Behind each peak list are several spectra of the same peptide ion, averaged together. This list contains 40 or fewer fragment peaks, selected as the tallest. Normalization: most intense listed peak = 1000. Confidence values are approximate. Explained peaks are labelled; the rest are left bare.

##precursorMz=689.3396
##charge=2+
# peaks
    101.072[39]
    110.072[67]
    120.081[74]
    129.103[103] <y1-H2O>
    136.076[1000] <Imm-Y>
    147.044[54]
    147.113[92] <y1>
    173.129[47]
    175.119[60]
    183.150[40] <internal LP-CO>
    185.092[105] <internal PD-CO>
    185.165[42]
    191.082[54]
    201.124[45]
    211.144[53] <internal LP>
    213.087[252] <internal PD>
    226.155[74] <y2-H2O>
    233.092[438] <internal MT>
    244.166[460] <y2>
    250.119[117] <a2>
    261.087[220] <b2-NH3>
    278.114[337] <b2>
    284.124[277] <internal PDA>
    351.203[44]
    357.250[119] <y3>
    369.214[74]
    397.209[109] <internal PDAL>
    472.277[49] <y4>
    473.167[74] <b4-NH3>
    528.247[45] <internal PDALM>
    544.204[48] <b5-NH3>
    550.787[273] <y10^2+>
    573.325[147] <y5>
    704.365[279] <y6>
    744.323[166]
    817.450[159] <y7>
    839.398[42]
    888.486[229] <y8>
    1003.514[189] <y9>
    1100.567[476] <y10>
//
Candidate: YNPDALMTDLPK
Probability: 99%
Chemical formula: C61H96N14O20S
Protein's organism: Escherichia coli
Order taken from the database: Y1-N2

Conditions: The sample was obtained from Escherichia coli. These are HCD spectra.